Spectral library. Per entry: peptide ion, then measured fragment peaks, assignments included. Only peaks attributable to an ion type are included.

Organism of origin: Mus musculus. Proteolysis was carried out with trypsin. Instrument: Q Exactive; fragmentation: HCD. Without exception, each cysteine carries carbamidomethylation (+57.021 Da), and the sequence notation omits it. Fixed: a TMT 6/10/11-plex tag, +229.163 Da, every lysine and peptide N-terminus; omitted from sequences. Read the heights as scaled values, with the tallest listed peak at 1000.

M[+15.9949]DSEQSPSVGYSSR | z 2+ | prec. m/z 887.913
136.076/48 [Imm-Y]
158.093/61 [y1-NH3]
175.119/111 [y1]
230.171/291 [tag ion]
245.125/27 [y2-NH3]
332.157/26 [y3-NH3]
428.235/311 [b2-CH4SO]
515.268/59 [b3-CH4SO]
569.269/67 [y5]
644.309/96 [b4-CH4SO]
772.370/118 [b5-CH4SO]
835.396/23 [y8-NH3]
852.421/167 [y8]
855.911/1000 [prec-CH4SO++]
859.398/130 [b6-CH4SO]
939.451/65 [y9]
1043.483/52 [b8-CH4SO]
1050.493/23 [y10-NH3]
1067.513/47 [y10]
1196.544/29 [y11]
1199.570/28 [b10-CH4SO]
1283.585/115 [y12]
Conf.: 99%

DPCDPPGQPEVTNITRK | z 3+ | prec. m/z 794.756
101.072/45 [Imm-Q]
155.082/44 [int. PG]
195.113/39 [int. PP]
227.103/97 [int. PE]
230.170/512 [tag ion]
252.134/76 [int. PPG]
258.091/46 [int. PC]
283.140/143 [int. PGQ]
326.171/40 [int. PEV]
345.197/1000 [b1]
373.118/126 [int. PCD]
376.276/184 [y1]
380.193/215 [int. PPGQ]
530.838/75 [y7++]
574.286/56 [a3]
602.281/71 [b3]
616.399/89 [y3-NH3]
643.885/135 [y9++]
717.308/935 [b4]
736.426/54 [y11++]
784.952/179 [y12++]
824.473/41 [y13-H2O++]
824.969/87 [y13-NH3++]
833.478/342 [y13++]
944.574/55 [y6-NH3]
961.599/66 [y6]
1060.668/57 [y7]
1269.739/46 [y9-NH3]
1286.765/218 [y9]
Conf.: 99%

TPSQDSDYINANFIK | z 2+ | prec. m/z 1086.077
120.081/33 [Imm-F]
136.076/89 [Imm-Y]
167.081/29 [int. PS-H2O]
185.092/34 [int. PS]
186.088/35 [int. NA]
230.170/1000 [tag ion]
303.223/322 [a1]
313.151/24 [int. PSQ]
331.218/465 [b1]
376.276/559 [y1]
428.178/84 [int. PSQD]
447.199/15 [int. NANF]
489.360/192 [y2]
515.304/32 [b3]
630.236/43 [int. PSQDSD]
636.429/137 [y3]
643.362/46 [b4]
733.444/29 [y4-NH3]
750.472/68 [y4]
758.391/125 [b5]
821.509/63 [y5]
935.552/108 [y6]
960.449/153 [b7]
1048.637/40 [y7]
1095.516/26 [a8]
1123.509/53 [b8]
1211.696/40 [y8]
Conf.: 99%

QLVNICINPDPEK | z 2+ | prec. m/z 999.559
230.170/655 [tag ion]
330.234/129 [a1]
358.229/406 [b1]
376.276/493 [y1]
443.319/85 [a2]
471.313/317 [b2]
505.319/50 [y2]
542.388/46 [a3]
570.382/201 [b3]
584.363/33 [y3-H2O]
602.372/1000 [y3]
684.424/291 [b4]
769.511/32 [a5]
797.509/89 [b5]
814.453/66 [y5]
929.540/30 [a6]
957.539/75 [b6]
1184.669/35 [b8]
Conf.: 99%